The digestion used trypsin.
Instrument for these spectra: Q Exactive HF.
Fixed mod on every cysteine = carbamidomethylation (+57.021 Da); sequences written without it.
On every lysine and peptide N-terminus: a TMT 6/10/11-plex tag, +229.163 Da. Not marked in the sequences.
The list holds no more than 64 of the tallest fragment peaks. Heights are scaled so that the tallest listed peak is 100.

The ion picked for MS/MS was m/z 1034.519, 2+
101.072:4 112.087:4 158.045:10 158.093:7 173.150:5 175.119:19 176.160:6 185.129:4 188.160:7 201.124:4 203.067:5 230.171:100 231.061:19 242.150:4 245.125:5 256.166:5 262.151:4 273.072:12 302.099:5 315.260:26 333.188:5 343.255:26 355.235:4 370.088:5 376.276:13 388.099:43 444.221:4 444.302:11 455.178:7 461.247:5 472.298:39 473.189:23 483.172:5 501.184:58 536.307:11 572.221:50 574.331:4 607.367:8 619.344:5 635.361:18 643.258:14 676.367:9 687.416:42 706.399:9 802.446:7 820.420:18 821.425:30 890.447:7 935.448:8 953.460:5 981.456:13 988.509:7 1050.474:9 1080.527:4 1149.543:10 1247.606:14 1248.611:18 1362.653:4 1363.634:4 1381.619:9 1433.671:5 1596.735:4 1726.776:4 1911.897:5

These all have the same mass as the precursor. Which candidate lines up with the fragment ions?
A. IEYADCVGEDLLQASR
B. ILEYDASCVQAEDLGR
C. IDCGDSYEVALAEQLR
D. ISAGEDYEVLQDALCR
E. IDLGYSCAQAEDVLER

Answer A: IEYADCVGEDLLQASR. Looking at matched b and y ions, we get 19 for A, 2 for B, 2 for C, 3 for D and 2 for E.

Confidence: 0.99
Fragment annotation:
| m/z | ion |
|---|---|
| 230.17 | tag ion |
| 687.42 | y6 |
| 472.30 | b2 |
| 821.43 | b5 |
| 315.26 | a1 |
| 343.26 | b1 |
| 175.12 | y1 |
| 1248.61 | y11 M+1 |
| 635.36 | b3 |
| 1247.61 | y11 |
| 981.46 | b6 |
| 444.30 | a2 |
| 706.40 | b4 |
| 1381.62 | b10 |
| 607.37 | a3 |
| 802.45 | y7 |
| 158.09 | y1-NH3 |
| 988.51 | y9 |
| 245.13 | y2-NH3 |
| 953.46 | a6 |
| 461.25 | y4 |
| 333.19 | y3 |
| 302.10 | internal GED |
| 1433.67 | y13 |
| 574.33 | y5 |
| 1080.53 | b7 |
| 112.09 | imm(R-NH3) |
| 444.22 | y4-NH3 |
| 101.07 | imm(Q) |
| 262.15 | y2 |
| 355.24 | internal LLQ |
| 1596.74 | y14 |